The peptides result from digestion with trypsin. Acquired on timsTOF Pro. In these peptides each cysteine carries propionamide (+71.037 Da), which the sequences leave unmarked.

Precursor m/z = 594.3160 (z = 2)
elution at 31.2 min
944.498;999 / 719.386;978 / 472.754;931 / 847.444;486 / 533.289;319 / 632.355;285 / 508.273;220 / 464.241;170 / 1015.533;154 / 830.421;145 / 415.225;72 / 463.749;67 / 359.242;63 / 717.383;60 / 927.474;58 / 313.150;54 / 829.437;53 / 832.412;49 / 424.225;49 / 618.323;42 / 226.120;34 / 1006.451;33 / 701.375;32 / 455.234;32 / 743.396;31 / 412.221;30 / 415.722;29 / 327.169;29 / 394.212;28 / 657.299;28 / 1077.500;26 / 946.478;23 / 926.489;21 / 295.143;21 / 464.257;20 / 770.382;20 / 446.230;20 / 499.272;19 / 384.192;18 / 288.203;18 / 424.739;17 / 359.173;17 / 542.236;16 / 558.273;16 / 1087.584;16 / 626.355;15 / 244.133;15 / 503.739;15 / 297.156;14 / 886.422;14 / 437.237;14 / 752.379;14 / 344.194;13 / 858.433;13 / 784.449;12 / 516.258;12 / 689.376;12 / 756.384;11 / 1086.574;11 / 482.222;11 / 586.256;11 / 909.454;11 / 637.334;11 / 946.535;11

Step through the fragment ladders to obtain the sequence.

Neutral mass 1186.617 Da (precursor m/z 594.3160, 2+).

Reading the y ions from the C-terminus, with water plus a proton (19.018) as the start:
y2 288.203: +269.185 = a gap (could be L/I + R, in either order)
y3 359.242: +71.039 = A
y4 533.289: +174.047 = C(+71.04)
y5 632.355: +99.066 = V
y6 719.386: +87.031 = S
y7 847.444: +128.058 = Q
y8 944.498: +97.054 = P
y9 1015.533: +71.035 = A
y10 1086.574: +71.041 = A
Step from the last y ion to MH+: 101.05 = T

Partial sequence: TAAPQSVCA{269.185}.

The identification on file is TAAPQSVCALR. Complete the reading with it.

- LR: calculated 269.185, observed 269.185
Whole peptide: calculated 1186.613 Da, measured 1186.617.

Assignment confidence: 99%
What each peak is: [(226.120, "b3-18"), (244.133, "b3"), (288.203, "y2"), (295.143, "int(PQS-18)"), (297.156, "int(APQ)"), (313.150, "int(PQS)"), (359.173, "int(CAL)"), (359.242, "y3"), (412.221, "int(PQSV)"), (415.225, "y7-18^2+"), (424.225, "y7^2+"), (463.749, "y8-18^2+"), (464.241, "y8-17^2+"), (472.754, "y8^2+"), (499.272, "y9-18^2+"), (508.273, "y9^2+"), (516.258, "y4-17"), (533.289, "y4"), (632.355, "y5"), (637.334, "b7-18"), (657.299, "int(PQSVCA)"), (701.375, "y6-18"), (719.386, "y6"), (829.437, "y7-18"), (830.421, "y7-17"), (847.444, "y7"), (926.489, "y8-18"), (927.474, "y8-17"), (944.498, "y8"), (1015.533, "y9"), (1086.574, "y10")]